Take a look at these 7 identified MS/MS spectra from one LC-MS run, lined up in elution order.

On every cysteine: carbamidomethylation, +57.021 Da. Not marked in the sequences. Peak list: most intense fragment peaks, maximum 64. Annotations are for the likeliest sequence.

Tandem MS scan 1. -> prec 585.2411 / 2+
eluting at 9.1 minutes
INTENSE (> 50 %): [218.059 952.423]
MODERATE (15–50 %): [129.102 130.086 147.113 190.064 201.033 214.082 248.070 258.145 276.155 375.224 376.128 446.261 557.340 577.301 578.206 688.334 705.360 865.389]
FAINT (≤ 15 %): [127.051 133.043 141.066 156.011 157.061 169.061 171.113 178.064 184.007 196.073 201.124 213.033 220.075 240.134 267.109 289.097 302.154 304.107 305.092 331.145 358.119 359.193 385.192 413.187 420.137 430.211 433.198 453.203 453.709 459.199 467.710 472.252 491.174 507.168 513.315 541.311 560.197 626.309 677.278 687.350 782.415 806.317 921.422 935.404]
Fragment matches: y1 at 147.113, y2 at 276.155, y3 at 375.224, y4 at 446.261, y5 at 577.301, y6 at 705.360, y7 at 865.389, y7++ at 433.198, y8 at 952.423, b2 at 218.059, b3 at 305.092, y1-H2O at 129.102, y1-NH3 at 130.086, y2-H2O at 258.145, y6-H2O at 687.350, y6-NH3 at 688.334, y8-NH3 at 935.404, y8-H2O++ at 467.710, a2 at 190.064, internal AV at 171.113, internal CS-CO at 220.075, internal CS at 248.070, internal CQ at 289.097, internal MAV at 302.154, internal QMA at 331.145, internal SCQ-H2O at 358.119, internal SCQ at 376.128, internal CQM at 420.137, internal QMAV at 430.211, internal CQMA at 491.174, internal SCQM at 507.168, C(cam) immonium at 133.043
Possible identities:
* GCSCQMAVEK | high
Modified residues: only the fixed ones | Protein match: Disintegrin and metalloproteinase domain-containing protein 12 (ADAM12, O43184)

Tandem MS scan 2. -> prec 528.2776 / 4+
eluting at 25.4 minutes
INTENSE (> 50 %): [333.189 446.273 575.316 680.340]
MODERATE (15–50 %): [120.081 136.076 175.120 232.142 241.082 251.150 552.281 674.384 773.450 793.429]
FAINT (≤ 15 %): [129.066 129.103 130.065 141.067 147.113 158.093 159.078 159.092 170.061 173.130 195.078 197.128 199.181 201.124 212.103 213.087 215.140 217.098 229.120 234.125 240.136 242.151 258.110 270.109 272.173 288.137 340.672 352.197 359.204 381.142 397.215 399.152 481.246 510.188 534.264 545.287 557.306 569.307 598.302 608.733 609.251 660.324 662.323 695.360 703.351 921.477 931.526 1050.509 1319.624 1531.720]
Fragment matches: y1 at 175.120, y2 at 232.142, y3 at 333.189, y4 at 446.273, y5 at 575.316, y6 at 674.384, y7 at 773.450, y9 at 931.526, b2 at 251.150, b3 at 352.197, b4 at 481.246, b5 at 552.281, b6 at 680.340, b6++ at 340.672, b7 at 793.429, b7++ at 397.215, b8 at 921.477, b9 at 1050.509, y1-NH3 at 158.093, y5-H2O at 557.306, b5-H2O at 534.264, b6-H2O at 662.323, b12-H2O at 1319.624, b12-H2O++ at 660.324, internal GT-H2O at 141.067, internal GT at 159.078, internal TV-CO at 173.130, internal LT-H2O at 197.128, internal TV at 201.124, internal LT at 215.140, internal VE at 229.120, internal QI at 242.151, internal QE at 258.110
Possible identities:
* LHTEAQIQEEGTVVELTGR | fairly high
Modified residues: none | Protein match: Alpha-2-macroglobulin (A2M, P01023)

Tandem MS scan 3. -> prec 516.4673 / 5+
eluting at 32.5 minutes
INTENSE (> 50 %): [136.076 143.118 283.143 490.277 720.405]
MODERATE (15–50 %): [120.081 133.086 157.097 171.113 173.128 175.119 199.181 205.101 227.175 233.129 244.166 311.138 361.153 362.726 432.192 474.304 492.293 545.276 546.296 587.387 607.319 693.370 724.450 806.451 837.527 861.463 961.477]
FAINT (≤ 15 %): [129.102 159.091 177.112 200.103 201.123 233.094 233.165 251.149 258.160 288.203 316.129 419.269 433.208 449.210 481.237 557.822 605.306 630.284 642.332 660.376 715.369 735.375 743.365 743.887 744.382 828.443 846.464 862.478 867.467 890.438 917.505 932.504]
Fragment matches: y1 at 175.119, y2 at 288.203, y4 at 474.304, y5 at 587.387, y6 at 724.450, y6++ at 362.726, y7 at 837.527, y7++ at 419.269, y9++ at 557.822, y12++ at 715.369, y13++ at 743.887, b2 at 233.094, b3 at 361.153, b4 at 432.192, b5 at 545.276, b6 at 642.332, y8-NH3++ at 492.293, y13-NH3++ at 735.375, a2 at 205.101, Y immonium at 136.076, y13++ isotope at 744.382
Possible identities:
* TMQALPYSTVGNSNNYLHLSVLR | high
Modified residues: none | Protein match: Complement C3 (C3, P01024)

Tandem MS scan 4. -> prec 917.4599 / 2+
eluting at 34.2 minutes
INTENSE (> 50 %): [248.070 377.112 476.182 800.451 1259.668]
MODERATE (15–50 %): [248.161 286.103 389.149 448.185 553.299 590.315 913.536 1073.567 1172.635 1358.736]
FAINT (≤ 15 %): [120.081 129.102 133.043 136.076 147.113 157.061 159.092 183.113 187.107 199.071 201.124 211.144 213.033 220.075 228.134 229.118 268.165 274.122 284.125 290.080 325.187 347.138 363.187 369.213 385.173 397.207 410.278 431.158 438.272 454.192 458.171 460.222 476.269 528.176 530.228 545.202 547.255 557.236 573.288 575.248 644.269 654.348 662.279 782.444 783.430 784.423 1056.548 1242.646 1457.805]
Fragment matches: y1 at 147.113, y2 at 248.161, y3 at 363.187, y4 at 476.269, y5 at 590.315, y7 at 800.451, y8 at 913.536, y9 at 1073.567, y10 at 1172.635, y11 at 1259.668, y12 at 1358.736, y13 at 1457.805, b2 at 248.070, b3 at 377.112, b4 at 476.182, b5 at 575.248, b6 at 662.279, y1-H2O at 129.102, y5-NH3 at 573.288, y7-H2O at 782.444, y7-NH3 at 783.430, y9-NH3 at 1056.548, y11-NH3 at 1242.646, b4-H2O at 458.171, b5-H2O at 557.236, b6-H2O at 644.269, a2 at 220.075, a4 at 448.185, a5 at 547.255, internal VS at 187.107, internal EV-CO at 201.124, internal LP at 211.144, internal LN at 228.134, internal EV at 229.118, internal CL at 274.122, internal CE at 290.080, internal PLN at 325.187, internal SVC at 347.138, internal CEV at 389.149, internal LPLN at 438.272, internal SVCL at 460.222, internal PLNLD at 553.299, internal PLNLDT at 654.348, C(cam) immonium at 133.043
Possible identities:
* SCEVVSVCLPLNLDTK | high
Modified residues: only the fixed ones | Protein match: Vitamin K-dependent protein S (PROS1, P07225)

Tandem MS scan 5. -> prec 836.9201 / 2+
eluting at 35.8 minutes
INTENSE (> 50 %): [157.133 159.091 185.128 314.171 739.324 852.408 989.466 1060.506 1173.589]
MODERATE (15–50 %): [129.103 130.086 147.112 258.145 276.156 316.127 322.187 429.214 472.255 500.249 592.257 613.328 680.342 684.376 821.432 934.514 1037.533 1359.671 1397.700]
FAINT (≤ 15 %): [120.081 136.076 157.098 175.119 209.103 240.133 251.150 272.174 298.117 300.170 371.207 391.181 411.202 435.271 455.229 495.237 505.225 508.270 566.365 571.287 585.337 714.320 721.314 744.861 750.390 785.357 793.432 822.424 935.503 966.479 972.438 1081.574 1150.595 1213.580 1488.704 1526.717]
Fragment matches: y1 at 147.112, y2 at 276.156, y3 at 391.181, y4 at 505.225, y5 at 592.257, y6 at 739.324, y7 at 852.408, y8 at 989.466, y8++ at 495.237, y9 at 1060.506, y10 at 1173.589, y11 at 1359.671, y11++ at 680.342, y12 at 1488.704, y12++ at 744.861, b2 at 185.128, b3 at 314.171, b4 at 500.249, b5 at 613.328, b6 at 684.376, b7 at 821.432, b8 at 934.514, b9 at 1081.574, b13 at 1526.717, y1-H2O at 129.103, y1-NH3 at 130.086, y2-H2O at 258.145, y6-H2O at 721.314, y8-NH3 at 972.438, b10-H2O at 1150.595, a2 at 157.133, a4 at 472.255, a5 at 585.337, a7 at 793.432, internal AH at 209.103, internal HI at 251.150, internal WL-CO at 272.174, internal EW-H2O at 298.117, internal WL at 300.170, internal EW at 316.127, internal LAH at 322.187, internal WLA at 371.207, internal LEW-H2O at 411.202, internal LEW at 429.214, internal LAHI at 435.271, internal WLAH at 508.270, F immonium at 120.081, W immonium at 159.091
Possible identities:
* ALEWLAHIFSNDEK | high
Modified residues: none | Protein match: Immunoglobulin heavy variable 2-26 (IGHV2-26, A0A0B4J1V2)

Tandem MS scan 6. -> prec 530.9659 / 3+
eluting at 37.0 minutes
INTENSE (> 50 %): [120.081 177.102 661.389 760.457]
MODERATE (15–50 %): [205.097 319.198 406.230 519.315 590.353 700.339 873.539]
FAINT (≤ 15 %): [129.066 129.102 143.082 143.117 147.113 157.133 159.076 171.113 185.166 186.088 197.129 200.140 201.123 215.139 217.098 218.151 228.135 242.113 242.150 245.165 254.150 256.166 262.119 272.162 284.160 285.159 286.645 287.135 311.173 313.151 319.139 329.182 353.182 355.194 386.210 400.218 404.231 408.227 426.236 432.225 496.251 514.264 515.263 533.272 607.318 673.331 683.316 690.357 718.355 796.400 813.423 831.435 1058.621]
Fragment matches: y1 at 147.113, y2 at 218.151, y3 at 319.198, y4 at 406.230, y5 at 519.315, y6 at 590.353, y7 at 661.389, y8 at 760.457, y9 at 873.539, y11 at 1058.621, b2 at 205.097, b3 at 262.119, b4 at 319.139, b5 at 432.225, b6 at 533.272, b8 at 718.355, b9 at 831.435, y1-H2O at 129.102, y2-H2O at 200.140, y2-NH3 at 201.123, b6-H2O at 515.263, b8-H2O at 700.339, b9-H2O at 813.423, a2 at 177.102, a5 at 404.231, a8 at 690.357, internal AA at 143.082, internal GL-CO at 143.117, internal TG at 159.076, internal GL at 171.113, internal GQ at 186.088, internal LT-H2O at 197.129, internal LT at 215.139, internal GGL at 228.135, internal QI at 242.150, internal GLT-H2O at 254.150, internal AAL at 256.166, internal GLT at 272.162, internal TGQ at 287.135, internal GGLT at 329.182, internal LTGQ at 400.218, F immonium at 120.081
Possible identities:
* GFGGLTGQIVAALSTAK | high
Modified residues: none | Protein match: Proteoglycan 4 (PRG4, Q92954)

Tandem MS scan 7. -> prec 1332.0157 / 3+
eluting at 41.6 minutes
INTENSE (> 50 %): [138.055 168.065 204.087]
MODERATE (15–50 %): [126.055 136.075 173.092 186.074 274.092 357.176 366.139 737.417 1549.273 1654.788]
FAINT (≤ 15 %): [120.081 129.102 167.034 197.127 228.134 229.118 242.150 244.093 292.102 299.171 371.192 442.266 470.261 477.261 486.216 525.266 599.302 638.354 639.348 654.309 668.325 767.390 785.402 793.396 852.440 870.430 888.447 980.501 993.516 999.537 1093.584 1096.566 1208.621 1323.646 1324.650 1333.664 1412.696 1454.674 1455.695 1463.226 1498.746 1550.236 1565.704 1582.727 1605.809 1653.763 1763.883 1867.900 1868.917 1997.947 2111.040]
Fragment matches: y4 at 477.261, y6 at 737.417, y7 at 852.440, y8 at 980.501, y9 at 1093.584, y10 at 1208.621, y11 at 1323.646, y12 at 1454.674, y13 at 1582.727, y14 at 1653.763, y16 at 1867.900, b2 at 229.118, b3 at 357.176, b4 at 470.261, b5 at 599.302, b7 at 785.402, b9 at 999.537, y1-H2O at 129.102, y13-NH3 at 1565.704, y23-NH3++ at 1324.650, b6-H2O at 668.325, b7-H2O at 767.390, a4 at 442.266, internal QIE at 371.192, internal DQIE at 486.216, F immonium at 120.081, y16 isotope at 1868.917
Possible identities:
* LDQIESVITATSANTQLVLETLAQMDDLQDFLSKDK | fairly high
Modified residues: none | Protein match: Inter-alpha-trypsin inhibitor heavy chain H2 (ITIH2, P19823)

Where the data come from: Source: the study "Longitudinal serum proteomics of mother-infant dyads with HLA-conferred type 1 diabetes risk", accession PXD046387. Taxon: Homo sapiens. Serum proteomes were profiled longitudinally in mother-infant dyads with HLA-conferred type 1 diabetes susceptibility, where infants were weaned to extensively hydrolyzed or regular infant formula. Maternal samples were taken in pregnancy, at delivery and postpartum, and infant samples from cord blood onward, to study feeding effects, dyad correlations and perinatal and age-related changes. Enzymatic digestion was performed using trypsin. Fragmentation by HCD; spectra measured on Q Exactive HF.